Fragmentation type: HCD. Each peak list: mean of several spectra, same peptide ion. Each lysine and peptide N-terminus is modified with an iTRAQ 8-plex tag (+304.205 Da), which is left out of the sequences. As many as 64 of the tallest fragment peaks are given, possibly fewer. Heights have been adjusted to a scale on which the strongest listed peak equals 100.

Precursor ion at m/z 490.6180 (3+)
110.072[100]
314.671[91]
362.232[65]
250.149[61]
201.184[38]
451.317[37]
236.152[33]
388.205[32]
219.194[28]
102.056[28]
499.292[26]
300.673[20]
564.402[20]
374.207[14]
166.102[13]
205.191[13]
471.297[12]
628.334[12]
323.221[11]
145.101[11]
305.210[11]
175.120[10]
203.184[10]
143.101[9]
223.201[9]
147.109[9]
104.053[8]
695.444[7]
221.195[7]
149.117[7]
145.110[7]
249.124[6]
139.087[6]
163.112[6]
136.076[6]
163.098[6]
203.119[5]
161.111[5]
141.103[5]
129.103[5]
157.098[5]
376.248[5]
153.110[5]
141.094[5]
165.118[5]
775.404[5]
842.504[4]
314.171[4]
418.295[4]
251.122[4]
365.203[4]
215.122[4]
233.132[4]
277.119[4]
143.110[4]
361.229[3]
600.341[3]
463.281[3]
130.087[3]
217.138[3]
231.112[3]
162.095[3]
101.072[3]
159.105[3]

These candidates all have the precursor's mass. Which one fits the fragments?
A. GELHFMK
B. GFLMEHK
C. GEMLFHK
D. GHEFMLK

D.

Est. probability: 99%
Marked peaks: y1 451.317; y2 564.402; y3 695.444; y4 842.504; b1 362.232; b2 499.292; b2²⁺ 250.149; b3 628.334; b3²⁺ 314.671; b4 775.404; b4²⁺ 388.205; a2 471.297; a3 600.341; internal EF-CO 249.124; internal EF 277.119; immonium E 102.056; immonium M 104.053; immonium H 110.072; whole tag 305.210